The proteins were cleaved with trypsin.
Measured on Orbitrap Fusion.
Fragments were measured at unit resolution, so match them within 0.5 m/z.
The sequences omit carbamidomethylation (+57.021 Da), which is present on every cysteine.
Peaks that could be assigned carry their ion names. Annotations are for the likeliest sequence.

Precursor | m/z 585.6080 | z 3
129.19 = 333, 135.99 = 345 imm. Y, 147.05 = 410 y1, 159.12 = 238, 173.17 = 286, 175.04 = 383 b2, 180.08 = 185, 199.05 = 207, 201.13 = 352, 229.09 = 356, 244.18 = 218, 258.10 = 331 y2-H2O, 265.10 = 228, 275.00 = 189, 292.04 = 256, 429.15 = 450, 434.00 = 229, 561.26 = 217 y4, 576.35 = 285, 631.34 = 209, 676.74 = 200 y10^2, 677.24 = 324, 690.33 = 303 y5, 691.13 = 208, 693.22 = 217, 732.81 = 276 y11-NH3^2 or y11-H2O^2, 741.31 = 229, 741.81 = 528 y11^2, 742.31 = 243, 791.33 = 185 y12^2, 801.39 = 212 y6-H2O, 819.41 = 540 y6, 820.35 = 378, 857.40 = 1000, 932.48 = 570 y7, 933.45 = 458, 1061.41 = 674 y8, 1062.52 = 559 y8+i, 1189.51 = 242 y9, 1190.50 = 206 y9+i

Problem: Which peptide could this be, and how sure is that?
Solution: SSVEYQELEEEREK
Reliability: secure

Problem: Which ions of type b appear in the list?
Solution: b2.